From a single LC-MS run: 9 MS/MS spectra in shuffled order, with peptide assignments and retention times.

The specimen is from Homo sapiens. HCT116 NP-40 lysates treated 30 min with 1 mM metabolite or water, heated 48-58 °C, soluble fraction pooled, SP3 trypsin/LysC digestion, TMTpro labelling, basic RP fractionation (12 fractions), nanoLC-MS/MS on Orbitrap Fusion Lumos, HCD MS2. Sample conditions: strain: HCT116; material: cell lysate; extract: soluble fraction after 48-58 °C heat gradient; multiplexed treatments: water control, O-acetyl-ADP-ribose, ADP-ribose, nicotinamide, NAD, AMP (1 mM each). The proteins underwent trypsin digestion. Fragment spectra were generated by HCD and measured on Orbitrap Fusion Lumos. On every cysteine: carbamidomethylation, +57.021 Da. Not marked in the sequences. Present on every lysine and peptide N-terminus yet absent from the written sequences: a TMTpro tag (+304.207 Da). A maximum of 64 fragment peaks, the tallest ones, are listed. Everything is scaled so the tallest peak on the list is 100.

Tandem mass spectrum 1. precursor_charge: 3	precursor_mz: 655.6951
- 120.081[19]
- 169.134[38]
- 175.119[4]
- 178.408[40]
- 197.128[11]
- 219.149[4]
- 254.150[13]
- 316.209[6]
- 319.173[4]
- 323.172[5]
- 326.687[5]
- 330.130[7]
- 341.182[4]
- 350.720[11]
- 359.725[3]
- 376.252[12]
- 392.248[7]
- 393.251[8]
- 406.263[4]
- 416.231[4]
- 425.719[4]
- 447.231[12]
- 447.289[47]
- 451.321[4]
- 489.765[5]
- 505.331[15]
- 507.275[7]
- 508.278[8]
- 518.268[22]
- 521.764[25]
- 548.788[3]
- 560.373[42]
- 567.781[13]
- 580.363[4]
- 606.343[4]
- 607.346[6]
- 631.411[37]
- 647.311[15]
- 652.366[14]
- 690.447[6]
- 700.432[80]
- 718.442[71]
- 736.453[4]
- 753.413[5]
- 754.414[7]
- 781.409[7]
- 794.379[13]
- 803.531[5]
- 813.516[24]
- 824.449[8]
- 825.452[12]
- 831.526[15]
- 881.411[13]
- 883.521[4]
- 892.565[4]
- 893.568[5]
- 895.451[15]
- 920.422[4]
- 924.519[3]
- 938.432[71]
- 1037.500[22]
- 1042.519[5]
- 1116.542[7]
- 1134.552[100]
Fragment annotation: {"175.119": "y1", "319.173": "y3", "447.231": "y5", "518.268": "y6", "647.311": "y7", "794.379": "y8", "881.411": "y9", "938.432": "y10", "1037.500": "y11", "1134.552": "y12", "567.781": "y12++", "376.252": "b1", "447.289": "b2", "560.373": "b3", "631.411": "b4", "718.442": "b5", "831.526": "b6", "920.422": "y10-H2O", "1116.542": "y12-H2O", "700.432": "b5-H2O", "813.516": "b6-H2O", "690.447": "a5", "803.531": "a6", "169.134": "internal PV-CO", "197.128": "internal PV", "254.150": "internal PVG", "341.182": "internal PVGS", "120.081": "Imm-F"}
Candidate: AAIASIPVGSFEAGASGR, secure
RT: 61.5 min

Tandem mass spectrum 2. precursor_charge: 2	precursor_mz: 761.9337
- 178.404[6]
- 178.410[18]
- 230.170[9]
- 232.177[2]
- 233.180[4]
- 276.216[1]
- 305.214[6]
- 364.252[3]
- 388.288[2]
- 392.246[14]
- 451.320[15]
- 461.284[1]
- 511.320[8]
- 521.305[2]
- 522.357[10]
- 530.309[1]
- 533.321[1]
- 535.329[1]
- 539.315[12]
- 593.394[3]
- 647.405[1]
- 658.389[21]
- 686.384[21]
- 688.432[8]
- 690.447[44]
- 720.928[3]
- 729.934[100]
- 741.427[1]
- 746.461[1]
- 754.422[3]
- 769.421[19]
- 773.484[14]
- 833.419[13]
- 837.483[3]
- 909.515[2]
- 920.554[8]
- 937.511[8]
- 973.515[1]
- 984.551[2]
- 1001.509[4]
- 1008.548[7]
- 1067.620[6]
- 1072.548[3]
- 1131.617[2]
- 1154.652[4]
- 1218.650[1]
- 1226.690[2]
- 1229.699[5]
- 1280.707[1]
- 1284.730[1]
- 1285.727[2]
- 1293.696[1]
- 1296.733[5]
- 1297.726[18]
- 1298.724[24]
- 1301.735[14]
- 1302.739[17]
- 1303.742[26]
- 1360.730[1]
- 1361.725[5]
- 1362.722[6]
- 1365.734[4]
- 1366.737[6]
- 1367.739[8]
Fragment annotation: {"451.320": "y1", "522.357": "y2", "593.394": "y3", "690.447": "y4", "837.483": "y5", "984.551": "y6", "1131.617": "y7", "392.246": "b1", "539.315": "b2", "686.384": "b3", "833.419": "b4", "1001.509": "b6", "1072.548": "b7", "773.484": "y5-CH4SO", "920.554": "y6-CH4SO", "1067.620": "y7-CH4SO", "521.305": "b2-H2O", "769.421": "b4-CH4SO", "937.511": "b6-CH4SO", "1008.548": "b7-CH4SO", "364.252": "a1", "511.320": "a2", "658.389": "a3", "973.515": "a6", "729.934": "p-CH4SO++", "305.214": "intact tag"}
Candidate: SFFM[Oxidation]PAAK, secure
RT: 39.0 min

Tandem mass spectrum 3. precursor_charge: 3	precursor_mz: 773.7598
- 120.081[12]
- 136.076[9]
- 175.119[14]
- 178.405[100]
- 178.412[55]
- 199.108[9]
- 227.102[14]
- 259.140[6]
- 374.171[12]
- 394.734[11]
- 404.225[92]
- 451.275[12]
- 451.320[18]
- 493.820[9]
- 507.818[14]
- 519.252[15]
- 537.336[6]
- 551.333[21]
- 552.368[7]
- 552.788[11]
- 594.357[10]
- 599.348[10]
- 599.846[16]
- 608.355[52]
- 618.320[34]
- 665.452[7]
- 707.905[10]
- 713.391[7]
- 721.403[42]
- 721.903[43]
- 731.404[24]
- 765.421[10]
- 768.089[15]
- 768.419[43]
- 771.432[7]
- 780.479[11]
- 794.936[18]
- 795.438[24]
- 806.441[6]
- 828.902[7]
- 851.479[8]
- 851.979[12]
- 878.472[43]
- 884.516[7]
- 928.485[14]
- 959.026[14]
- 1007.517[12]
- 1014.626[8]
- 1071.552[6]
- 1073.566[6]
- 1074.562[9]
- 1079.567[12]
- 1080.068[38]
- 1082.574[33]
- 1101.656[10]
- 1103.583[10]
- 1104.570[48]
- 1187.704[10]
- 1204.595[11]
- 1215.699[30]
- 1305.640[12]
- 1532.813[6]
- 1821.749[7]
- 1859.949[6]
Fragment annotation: {"175.119": "y1", "404.225": "y4", "519.252": "y5", "618.320": "y6", "731.404": "y7", "878.472": "y8", "1007.517": "y9", "1104.570": "y10", "552.788": "y10++", "1305.640": "y12", "394.734": "b4++", "451.275": "b5++", "1014.626": "b6", "507.818": "b6++", "1101.656": "b7", "551.333": "b7++", "1215.699": "b8", "608.355": "b8++", "721.403": "b10++", "794.936": "b11++", "851.479": "b12++", "259.140": "y2-NH3", "713.391": "y7-H2O", "771.432": "b4-NH3", "884.516": "b5-NH3", "599.348": "b8-H2O++", "599.846": "b8-NH3++", "1187.704": "a8", "768.089": "p-NH3+++", "199.108": "internal PT", "227.102": "internal PQ[Deamidated]", "374.171": "internal PQ[Deamidated]F", "120.081": "Imm-F", "721.903": "b10++ isotope", "795.438": "b11++ isotope", "851.979": "b12++ isotope"}
Candidate: RPTELLSNPQ[Deamidated]FIVDGATR, secure
RT: 65.5 min

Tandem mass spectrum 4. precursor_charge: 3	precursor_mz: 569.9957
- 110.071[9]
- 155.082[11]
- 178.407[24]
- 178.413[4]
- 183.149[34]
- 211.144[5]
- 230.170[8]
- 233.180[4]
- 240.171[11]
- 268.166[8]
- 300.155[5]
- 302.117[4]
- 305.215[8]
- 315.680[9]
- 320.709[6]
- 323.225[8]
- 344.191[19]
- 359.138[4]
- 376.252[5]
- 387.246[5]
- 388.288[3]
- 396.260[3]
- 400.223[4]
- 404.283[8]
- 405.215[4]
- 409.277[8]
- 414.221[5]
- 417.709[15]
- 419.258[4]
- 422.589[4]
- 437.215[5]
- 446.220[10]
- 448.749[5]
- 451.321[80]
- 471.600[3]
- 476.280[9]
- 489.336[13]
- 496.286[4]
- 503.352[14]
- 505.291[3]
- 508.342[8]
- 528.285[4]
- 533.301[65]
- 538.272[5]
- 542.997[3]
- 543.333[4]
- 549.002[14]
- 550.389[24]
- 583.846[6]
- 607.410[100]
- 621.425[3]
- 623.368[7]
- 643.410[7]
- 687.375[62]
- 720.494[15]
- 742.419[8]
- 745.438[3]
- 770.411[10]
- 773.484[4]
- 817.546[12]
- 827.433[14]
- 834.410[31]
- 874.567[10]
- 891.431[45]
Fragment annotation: {"451.321": "y1", "550.389": "y2", "607.410": "y3", "720.494": "y4", "817.546": "y5", "409.277": "y5++", "874.567": "y6", "419.258": "b2", "476.280": "b3", "533.301": "b4", "687.375": "b6", "834.410": "b7", "891.431": "b8", "770.411": "b7-CH4SO", "827.433": "b8-CH4SO", "155.082": "internal GP", "183.149": "internal PI-CO", "211.144": "internal PI", "268.166": "internal GPI", "302.117": "internal PGM[Oxidation]", "359.138": "internal GPGM[Oxidation]", "305.215": "intact tag"}
Candidate: GGGGPGM[Oxidation]GPIGVK, secure
RT: 21.1 min

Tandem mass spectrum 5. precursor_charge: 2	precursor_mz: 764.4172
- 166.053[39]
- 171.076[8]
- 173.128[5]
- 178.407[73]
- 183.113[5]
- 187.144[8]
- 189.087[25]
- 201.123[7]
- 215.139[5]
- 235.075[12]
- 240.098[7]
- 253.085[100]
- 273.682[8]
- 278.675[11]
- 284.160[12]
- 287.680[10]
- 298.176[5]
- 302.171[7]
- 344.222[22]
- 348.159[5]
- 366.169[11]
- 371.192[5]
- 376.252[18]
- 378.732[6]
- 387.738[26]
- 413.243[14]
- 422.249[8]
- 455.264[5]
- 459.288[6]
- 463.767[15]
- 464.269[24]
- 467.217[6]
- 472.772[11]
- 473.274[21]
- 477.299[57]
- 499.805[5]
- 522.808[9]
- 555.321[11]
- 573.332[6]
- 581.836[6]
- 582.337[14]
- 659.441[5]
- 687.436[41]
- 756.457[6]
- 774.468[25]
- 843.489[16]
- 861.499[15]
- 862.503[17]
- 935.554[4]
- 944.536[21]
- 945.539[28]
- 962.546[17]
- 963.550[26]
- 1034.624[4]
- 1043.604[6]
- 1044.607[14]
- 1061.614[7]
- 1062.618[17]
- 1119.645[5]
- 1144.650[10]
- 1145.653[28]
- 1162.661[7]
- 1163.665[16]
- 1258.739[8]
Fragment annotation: {"166.053": "y1", "253.085": "y2", "366.169": "y3", "467.217": "y4", "376.252": "b1", "477.299": "b2", "687.436": "b4", "774.468": "b5", "861.499": "b6", "962.546": "b7", "1061.614": "b8", "1162.661": "b9", "189.087": "y2-CH4SO", "235.075": "y2-H2O", "302.171": "y3-CH4SO", "348.159": "y3-H2O", "459.288": "b2-H2O", "756.457": "b5-H2O", "843.489": "b6-H2O", "944.536": "b7-H2O", "1043.604": "b8-H2O", "1144.650": "b9-H2O", "659.441": "a4", "173.128": "internal LS-CO", "183.113": "internal LS-H2O", "187.144": "internal TL-CO", "201.123": "internal LS", "215.139": "internal TL", "298.176": "internal PLS"}
Candidate: ATPLSSTVTLSM[Oxidation], secure
RT: 46.4 min

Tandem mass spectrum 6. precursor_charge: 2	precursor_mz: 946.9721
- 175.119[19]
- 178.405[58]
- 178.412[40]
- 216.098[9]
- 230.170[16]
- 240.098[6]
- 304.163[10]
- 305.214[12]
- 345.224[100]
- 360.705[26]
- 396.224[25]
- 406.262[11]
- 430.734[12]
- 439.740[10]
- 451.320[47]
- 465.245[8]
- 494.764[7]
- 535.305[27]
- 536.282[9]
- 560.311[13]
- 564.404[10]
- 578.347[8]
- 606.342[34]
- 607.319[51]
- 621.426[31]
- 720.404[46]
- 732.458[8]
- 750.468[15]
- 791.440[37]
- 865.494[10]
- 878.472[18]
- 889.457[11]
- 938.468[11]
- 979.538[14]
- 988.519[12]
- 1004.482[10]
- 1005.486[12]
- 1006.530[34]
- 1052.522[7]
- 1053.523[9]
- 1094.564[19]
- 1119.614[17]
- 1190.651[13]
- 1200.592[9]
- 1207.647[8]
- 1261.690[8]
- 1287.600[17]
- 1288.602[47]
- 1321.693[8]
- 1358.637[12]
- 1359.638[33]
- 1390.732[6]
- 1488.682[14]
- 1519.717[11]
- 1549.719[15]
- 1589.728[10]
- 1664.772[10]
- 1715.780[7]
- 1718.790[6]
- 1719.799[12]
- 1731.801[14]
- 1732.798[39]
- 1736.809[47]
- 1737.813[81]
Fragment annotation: {"175.119": "y1", "345.224": "y3", "1004.482": "y8", "1287.600": "y11", "1358.637": "y12", "406.262": "b1", "535.305": "b2", "606.342": "b3", "889.457": "b6", "1052.522": "b7", "578.347": "a3", "305.214": "intact tag", "1005.486": "y8 isotope", "1053.523": "b7 isotope"}
Candidate: TEAPGEYFFSDGIR, secure
RT: 56.4 min

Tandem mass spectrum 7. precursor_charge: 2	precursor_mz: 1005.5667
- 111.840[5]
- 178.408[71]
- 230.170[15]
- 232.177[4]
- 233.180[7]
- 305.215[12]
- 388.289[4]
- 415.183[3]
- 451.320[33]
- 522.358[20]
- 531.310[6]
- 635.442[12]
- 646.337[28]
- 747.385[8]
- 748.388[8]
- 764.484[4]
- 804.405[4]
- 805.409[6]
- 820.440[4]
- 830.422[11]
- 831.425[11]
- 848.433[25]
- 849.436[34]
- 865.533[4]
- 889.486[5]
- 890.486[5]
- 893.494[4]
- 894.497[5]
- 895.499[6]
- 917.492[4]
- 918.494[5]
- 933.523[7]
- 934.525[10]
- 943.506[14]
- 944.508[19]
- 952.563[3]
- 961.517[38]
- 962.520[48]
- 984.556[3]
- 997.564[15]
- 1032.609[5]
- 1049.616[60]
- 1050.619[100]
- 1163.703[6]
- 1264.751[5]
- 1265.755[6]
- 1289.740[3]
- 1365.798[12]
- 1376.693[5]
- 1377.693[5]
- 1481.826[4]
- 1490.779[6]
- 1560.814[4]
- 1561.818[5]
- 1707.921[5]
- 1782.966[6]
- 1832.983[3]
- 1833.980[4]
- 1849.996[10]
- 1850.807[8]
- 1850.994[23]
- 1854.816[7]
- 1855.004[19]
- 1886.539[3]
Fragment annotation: {"451.320": "y1", "522.358": "y2", "635.442": "y3", "764.484": "y4", "865.533": "y5", "952.563": "y6", "1049.616": "y7", "531.310": "b2", "646.337": "b3", "747.385": "b4", "848.433": "b5", "961.517": "b6", "830.422": "b5-H2O", "943.506": "b6-H2O", "820.440": "a5", "933.523": "a6", "415.183": "internal PSTE", "305.215": "intact tag"}
Candidate: PEDTTIPSTELAK, secure
RT: 37.6 min

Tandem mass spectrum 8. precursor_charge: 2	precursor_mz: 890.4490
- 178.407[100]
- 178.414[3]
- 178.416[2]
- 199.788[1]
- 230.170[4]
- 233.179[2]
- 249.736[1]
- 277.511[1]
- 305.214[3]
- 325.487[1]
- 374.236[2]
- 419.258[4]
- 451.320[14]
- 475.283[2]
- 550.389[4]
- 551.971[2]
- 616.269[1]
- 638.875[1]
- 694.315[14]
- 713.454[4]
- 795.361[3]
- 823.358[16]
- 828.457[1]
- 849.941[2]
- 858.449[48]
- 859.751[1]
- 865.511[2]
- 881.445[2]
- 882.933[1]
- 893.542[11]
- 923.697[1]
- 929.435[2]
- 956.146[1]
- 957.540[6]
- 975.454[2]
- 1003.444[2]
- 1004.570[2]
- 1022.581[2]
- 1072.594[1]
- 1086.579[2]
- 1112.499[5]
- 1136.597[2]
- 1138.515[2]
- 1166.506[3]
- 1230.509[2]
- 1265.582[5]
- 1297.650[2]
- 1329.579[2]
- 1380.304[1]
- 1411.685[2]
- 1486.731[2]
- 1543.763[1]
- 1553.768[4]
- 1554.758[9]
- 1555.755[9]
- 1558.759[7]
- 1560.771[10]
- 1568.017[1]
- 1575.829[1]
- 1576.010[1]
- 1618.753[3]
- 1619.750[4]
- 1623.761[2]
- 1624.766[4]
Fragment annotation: {"451.320": "y1", "550.389": "y2", "713.454": "y3", "957.540": "y5", "1086.579": "y6", "419.258": "b1", "694.315": "b3", "823.358": "b4", "1230.509": "b7", "1329.579": "b8", "893.542": "y5-CH4SO", "1022.581": "y6-CH4SO", "1297.650": "y8-CH4SO", "1003.444": "b6-CH4SO", "1166.506": "b7-CH4SO", "1265.582": "b8-CH4SO", "795.361": "a4", "858.449": "p-CH4SO++", "881.445": "p-H2O++", "305.214": "intact tag"}
Candidate: NCDEPM[Oxidation]YVK, secure
RT: 14.9 min

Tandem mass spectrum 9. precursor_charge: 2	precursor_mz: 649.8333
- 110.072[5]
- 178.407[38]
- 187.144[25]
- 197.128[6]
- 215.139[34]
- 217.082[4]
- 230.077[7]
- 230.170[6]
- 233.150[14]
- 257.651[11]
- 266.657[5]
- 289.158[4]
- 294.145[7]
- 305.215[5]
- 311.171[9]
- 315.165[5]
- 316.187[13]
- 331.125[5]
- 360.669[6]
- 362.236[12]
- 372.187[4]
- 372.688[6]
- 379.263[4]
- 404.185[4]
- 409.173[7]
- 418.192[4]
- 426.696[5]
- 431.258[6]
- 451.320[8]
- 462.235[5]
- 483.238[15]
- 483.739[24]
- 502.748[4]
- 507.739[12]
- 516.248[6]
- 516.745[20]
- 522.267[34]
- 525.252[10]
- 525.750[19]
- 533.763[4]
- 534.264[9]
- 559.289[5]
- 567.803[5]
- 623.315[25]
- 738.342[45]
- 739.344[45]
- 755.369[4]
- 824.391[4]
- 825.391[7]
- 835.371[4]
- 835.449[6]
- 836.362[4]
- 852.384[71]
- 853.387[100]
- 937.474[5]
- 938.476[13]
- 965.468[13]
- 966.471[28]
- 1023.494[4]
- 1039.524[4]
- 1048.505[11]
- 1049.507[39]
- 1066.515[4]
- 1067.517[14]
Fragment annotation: {"233.150": "y2", "362.236": "b1", "522.267": "b2", "623.315": "b3", "738.342": "b4", "852.384": "b5", "965.468": "b6", "1066.515": "b7", "215.139": "y2-H2O", "316.187": "y3-H2O", "1048.505": "b7-H2O", "824.391": "a5", "937.474": "a6", "331.125": "internal TDN", "305.215": "intact tag"}
Candidate: GCTDNLTLT, secure
RT: 27.1 min